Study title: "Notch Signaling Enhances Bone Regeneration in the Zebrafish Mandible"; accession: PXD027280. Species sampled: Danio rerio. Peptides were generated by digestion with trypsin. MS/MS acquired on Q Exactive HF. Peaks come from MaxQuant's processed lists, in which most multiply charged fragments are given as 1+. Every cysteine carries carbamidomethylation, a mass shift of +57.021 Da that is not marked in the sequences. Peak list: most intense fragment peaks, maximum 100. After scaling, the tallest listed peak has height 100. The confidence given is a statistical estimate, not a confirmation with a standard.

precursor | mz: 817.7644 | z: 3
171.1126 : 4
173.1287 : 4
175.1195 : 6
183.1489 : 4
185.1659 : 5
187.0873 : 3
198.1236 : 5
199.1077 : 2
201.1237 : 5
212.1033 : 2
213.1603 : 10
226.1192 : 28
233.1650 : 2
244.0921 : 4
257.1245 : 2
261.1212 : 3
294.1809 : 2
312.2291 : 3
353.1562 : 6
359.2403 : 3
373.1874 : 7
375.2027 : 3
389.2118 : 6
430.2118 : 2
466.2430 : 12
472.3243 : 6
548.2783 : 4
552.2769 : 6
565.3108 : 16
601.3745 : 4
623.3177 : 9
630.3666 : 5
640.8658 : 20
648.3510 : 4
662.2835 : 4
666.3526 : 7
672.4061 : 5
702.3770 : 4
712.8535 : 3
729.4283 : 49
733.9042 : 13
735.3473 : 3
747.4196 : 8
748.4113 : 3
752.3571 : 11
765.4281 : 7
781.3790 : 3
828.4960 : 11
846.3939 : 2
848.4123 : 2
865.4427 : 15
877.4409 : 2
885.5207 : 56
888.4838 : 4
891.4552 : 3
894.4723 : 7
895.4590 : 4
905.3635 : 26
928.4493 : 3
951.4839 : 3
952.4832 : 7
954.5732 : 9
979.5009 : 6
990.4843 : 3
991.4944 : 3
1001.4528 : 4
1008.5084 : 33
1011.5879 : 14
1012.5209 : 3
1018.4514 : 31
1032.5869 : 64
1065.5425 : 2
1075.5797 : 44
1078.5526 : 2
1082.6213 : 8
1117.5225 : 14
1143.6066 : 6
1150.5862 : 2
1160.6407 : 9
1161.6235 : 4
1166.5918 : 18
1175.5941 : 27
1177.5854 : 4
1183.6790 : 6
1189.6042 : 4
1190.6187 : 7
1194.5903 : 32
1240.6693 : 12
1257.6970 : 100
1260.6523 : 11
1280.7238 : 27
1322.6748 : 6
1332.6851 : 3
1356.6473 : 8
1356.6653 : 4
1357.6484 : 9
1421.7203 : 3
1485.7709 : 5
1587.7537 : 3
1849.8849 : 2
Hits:
1) TNHLVTVEGGWPQFGVGAEILAR (0.99)
PTMs: none
Calculated monoisotopic mass: 2450.2706 Da
Precursor error: +0.3 ppm
Cleavages seen: 19 of 22
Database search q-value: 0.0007
Organism: Danio rerio
Neutral mass: 2450.271 Da
Order not fixed by the main ion series: T1-H3, L21-A22
What each peak is:
  175.1195 y1
  359.2403 y3
  472.3243 y4
  601.3745 y5
  672.4061 y6
  729.4283 y7
  828.4960 y8
  885.5207 y9
  1032.5869 y10
  1160.6407 y11
  1257.6970 y12
  353.1562 b3
  466.2430 b4
  565.3108 b5
  666.3526 b6
  765.4281 b7
  894.4723 b8
  951.4839 b9
  1008.5084 b10
  1194.5903 b11
  990.4843 b19++
  1143.6066 y11-NH3
  1240.6693 y12-NH3
  548.2783 b5-NH3
  648.3510 b6-H2O
  747.4196 b7-H2O
  748.4113 b7-NH3
  877.4409 b8-NH3
  991.4944 b10-NH3
  1166.5918 a11
  173.1287 internal VT-CO
  185.1659 internal LV-CO
  198.1236 internal PQ-CO
  201.1237 internal VT
  213.1603 internal LV
  226.1192 internal PQ
  244.0921 internal EGG
  373.1874 internal PQF
  430.2118 internal PQFG